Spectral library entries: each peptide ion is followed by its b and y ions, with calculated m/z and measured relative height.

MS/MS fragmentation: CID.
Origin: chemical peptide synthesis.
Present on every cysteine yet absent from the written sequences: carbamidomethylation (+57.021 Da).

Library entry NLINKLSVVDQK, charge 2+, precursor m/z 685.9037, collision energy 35
228.134 / 10 = b2+ | 275.171 / 460 = y2+ | 341.218 / 90 = b3+ | 390.198 / 550 = y3+ | 392.240 / 10 = b7++ | 441.774 / 20 = b8++ | 455.261 / 10 = b4+ | 489.267 / 710 = y4+ |
515.798 / 130 = y9++ | 548.822 / 20 = b10++ | 572.340 / 60 = y10++ | 583.356 / 410 = b5+ | 588.335 / 390 = y5+ | 612.851 / 30 = b11++ | 628.882 / 770 = y11++ | 675.367 / 1000 = y6+ |
696.440 / 420 = b6+ | 783.472 / 210 = b7+ | 788.451 / 980 = y7+ | 882.541 / 460 = b8+ | 981.609 / 650 = b9+ | 1030.589 / 250 = y9+ | 1096.636 / 720 = b10+ | 1224.695 / 160 = b11+

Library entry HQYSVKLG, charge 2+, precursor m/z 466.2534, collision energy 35
189.123 / 170 = y2+ | 266.125 / 210 = b2+ | 317.218 / 100 = y3+ | 372.195 / 30 = b6++ | 397.724 / 60 = y7++ | 416.287 / 40 = y4+ | 429.188 / 1000 = b3+ | 503.319 / 60 = y5+ |
516.220 / 30 = b4+ | 615.289 / 310 = b5+ | 666.382 / 340 = y6+ | 743.383 / 310 = b6+ | 794.441 / 140 = y7+

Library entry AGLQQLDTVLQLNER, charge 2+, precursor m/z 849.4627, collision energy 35
242.150 / 10 = b3+ | 304.162 / 50 = y2+ | 370.208 / 60 = b4+ | 418.204 / 300 = y3+ | 436.253 / 30 = y7++ | 486.777 / 10 = y8++ | 498.267 / 100 = b5+ | 531.289 / 520 = y4+ |
544.291 / 10 = y9++ | 600.833 / 20 = y10++ | 611.351 / 180 = b6+ | 659.347 / 620 = y5+ | 664.862 / 40 = y11++ | 726.378 / 170 = b7+ | 728.891 / 100 = y12++ | 772.431 / 1000 = y6+ |
785.433 / 150 = y13++ | 813.944 / 60 = y14++ | 827.426 / 220 = b8+ | 871.500 / 250 = y7+ | 926.494 / 370 = b9+ | 972.547 / 290 = y8+ | 1039.578 / 320 = b10+ | 1087.574 / 750 = y9+ |
1167.637 / 270 = b11+ | 1200.658 / 360 = y10+ | 1280.721 / 290 = b12+ | 1328.717 / 250 = y11+ | 1394.764 / 50 = b13+ | 1456.775 / 20 = y12+ | 1523.806 / 40 = b14+

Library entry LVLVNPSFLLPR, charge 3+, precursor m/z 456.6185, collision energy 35
213.160 / 667 = b2+ | 326.244 / 74 = b3+ | 366.724 / 74 = y6++ | 472.272 / 74 = y8++ | 521.806 / 74 = y9++ | 578.348 / 1000 = y10++ | 627.882 / 37 = y11++

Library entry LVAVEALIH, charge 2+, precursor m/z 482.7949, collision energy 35
213.160 / 330 = b2+ | 269.161 / 30 = y2+ | 284.197 / 120 = b3+ | 376.719 / 40 = y7++ | 382.245 / 60 = y3+ | 383.265 / 150 = b4+ | 426.253 / 20 = y8++ | 453.282 / 90 = y4+ |
512.308 / 40 = b5+ | 582.325 / 260 = y5+ | 583.345 / 100 = b6+ | 681.393 / 120 = y6+ | 696.429 / 20 = b7+ | 752.430 / 1000 = y7+ | 809.513 / 20 = b8+ | 851.499 / 20 = y8+

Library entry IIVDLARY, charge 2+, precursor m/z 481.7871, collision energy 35
182.081 / 40 = y1+ | 227.175 / 370 = b2+ | 261.655 / 10 = y4++ | 326.244 / 60 = b3+ | 338.182 / 40 = y2+ | 368.703 / 40 = y6++ | 391.250 / 90 = b7++ | 409.219 / 140 = y3+ |
425.245 / 20 = y7++ | 441.271 / 50 = b4+ | 522.303 / 60 = y4+ | 554.355 / 60 = b5+ | 625.392 / 20 = b6+ | 637.330 / 210 = y5+ | 736.399 / 1000 = y6+ | 781.493 / 100 = b7+ |
849.483 / 20 = y7+

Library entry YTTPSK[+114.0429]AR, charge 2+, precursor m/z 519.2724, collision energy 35
175.119 / 10 = y1+ | 246.156 / 30 = y2+ | 265.118 / 150 = b2+ | 288.167 / 10 = y4++ | 336.693 / 180 = y5++ | 366.166 / 50 = b3+ | 387.217 / 690 = y6++ | 437.741 / 40 = y7++ |
463.219 / 10 = b4+ | 488.294 / 220 = y3+ | 575.326 / 50 = y4+ | 672.379 / 1000 = y5+ | 773.426 / 430 = y6+ | 792.389 / 30 = b6+ | 874.474 / 10 = y7+

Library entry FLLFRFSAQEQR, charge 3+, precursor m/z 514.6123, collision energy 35
261.160 / 120 = b2+ | 374.244 / 20 = b3+ | 432.220 / 10 = y3+ | 491.779 / 10 = b8++ | 560.279 / 20 = y4+ | 584.797 / 190 = y9++ | 631.316 / 10 = y5+ | 641.339 / 1000 = y10++ |
697.881 / 40 = y11++

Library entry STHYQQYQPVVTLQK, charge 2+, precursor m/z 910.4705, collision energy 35
275.171 / 30 = y2+ | 326.146 / 80 = b3+ | 388.255 / 50 = y3+ | 454.698 / 20 = b7++ | 489.303 / 450 = y4+ | 518.728 / 10 = b8++ | 588.372 / 160 = y5+ | 617.268 / 180 = b5+ |
666.323 / 40 = b11++ | 687.440 / 30 = y6+ | 716.846 / 40 = b12++ | 745.326 / 240 = b6+ | 747.901 / 40 = y12++ | 773.388 / 20 = b13++ | 784.493 / 720 = y7+ | 816.431 / 1000 = y13++ |
837.418 / 70 = b14++ | 866.954 / 80 = y14++ | 1036.448 / 650 = b8+ | 1075.615 / 350 = y9+ | 1133.501 / 20 = b9+ | 1203.673 / 250 = y10+ | 1232.569 / 180 = b10+ | 1331.732 / 690 = y11+ |
1432.686 / 60 = b12+ | 1494.795 / 230 = y12+ | 1545.770 / 90 = b13+ | 1673.828 / 20 = b14+

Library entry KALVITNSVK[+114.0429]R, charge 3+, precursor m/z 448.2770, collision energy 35
157.115 / 10 = b3++ | 175.119 / 100 = y1+ | 200.139 / 10 = b2+ | 209.132 / 20 = y2++ | 258.666 / 90 = y3++ | 263.192 / 20 = b5++ | 302.182 / 190 = y4++ | 313.223 / 170 = b3+ |
359.204 / 220 = y5++ | 370.737 / 20 = b7++ | 409.728 / 310 = y6++ | 412.292 / 310 = b4+ | 414.253 / 350 = b8++ | 417.257 / 1000 = y2+ | 463.787 / 10 = b9++ | 466.270 / 80 = y7++ |
516.325 / 520 = y3+ | 525.376 / 620 = b5+ | 572.346 / 100 = y9++ | 584.856 / 80 = b10++ | 603.357 / 430 = y4+ | 607.864 / 430 = y10++ | 626.424 / 200 = b6+ | 717.400 / 240 = y5+ |
740.466 / 160 = b7+ | 818.448 / 60 = y6+ | 827.499 / 140 = b8+ | 926.567 / 10 = b9+ | 931.532 / 10 = y7+

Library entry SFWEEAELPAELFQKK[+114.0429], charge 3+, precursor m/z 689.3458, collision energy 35
235.108 / 90 = b2+ | 261.156 / 40 = y1+ | 332.692 / 20 = y4++ | 389.251 / 50 = y2+ | 421.187 / 60 = b3+ | 453.756 / 10 = y6++ | 489.274 / 10 = y7++ | 517.309 / 50 = y3+ |
537.801 / 140 = y8++ | 550.230 / 70 = b4+ | 594.343 / 140 = y9++ | 658.864 / 140 = y10++ | 664.378 / 150 = y4+ | 679.272 / 10 = b5+ | 694.383 / 30 = y11++ | 750.309 / 70 = b6+ |
758.904 / 220 = y12++ | 777.462 / 50 = y5+ | 823.425 / 310 = y13++ | 879.352 / 50 = b7+ | 903.441 / 20 = b15++ | 906.504 / 40 = y6+ | 916.465 / 1000 = y14++ | 977.541 / 20 = y7+ |
989.999 / 20 = y15++ | 992.436 / 50 = b8+ | 1074.594 / 50 = y8+ | 1187.678 / 10 = y9+